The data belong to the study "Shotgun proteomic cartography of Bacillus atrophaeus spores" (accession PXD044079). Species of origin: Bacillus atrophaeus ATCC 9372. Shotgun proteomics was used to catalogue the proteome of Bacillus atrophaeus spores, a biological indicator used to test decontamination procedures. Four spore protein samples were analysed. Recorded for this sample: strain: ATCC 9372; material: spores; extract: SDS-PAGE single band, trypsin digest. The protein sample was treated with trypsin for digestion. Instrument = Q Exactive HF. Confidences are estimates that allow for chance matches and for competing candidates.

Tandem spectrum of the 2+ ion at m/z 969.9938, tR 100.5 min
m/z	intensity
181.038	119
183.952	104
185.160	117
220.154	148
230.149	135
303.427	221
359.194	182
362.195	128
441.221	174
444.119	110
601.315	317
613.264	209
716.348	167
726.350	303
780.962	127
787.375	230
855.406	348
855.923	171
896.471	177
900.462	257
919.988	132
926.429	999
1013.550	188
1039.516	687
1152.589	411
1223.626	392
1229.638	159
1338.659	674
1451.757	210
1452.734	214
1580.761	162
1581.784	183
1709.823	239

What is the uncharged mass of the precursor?
1937.973 Da, where the mass equals 2 times (m/z − 1.00728).

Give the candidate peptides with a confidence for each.
TKEEIDALIAELGDRHE
Chance of being right: 99%

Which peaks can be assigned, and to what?
* 926.43 = y8
* 1039.52 = y9
* 1338.66 = y12
* 1152.59 = y10
* 1223.63 = y11
* 855.41 = y7
* 601.32 = b5
* 726.35 = y6
* 900.46 = b8
* 1709.82 = y15
* 787.38 = b7
* 1451.76 = y13
* 613.26 = y5
* 1013.55 = b9
* 359.19 = b3
* 896.47 = b16^2+
* 441.22 = y3
* 716.35 = b6
* 1580.76 = y14
* 230.15 = b2

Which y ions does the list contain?
y3, y5, y6, y7, y8, y9, y10, y11, y12, y13, y14 and y15.

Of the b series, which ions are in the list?
b2, b3, b5, b6, b7, b8, b9 and b16.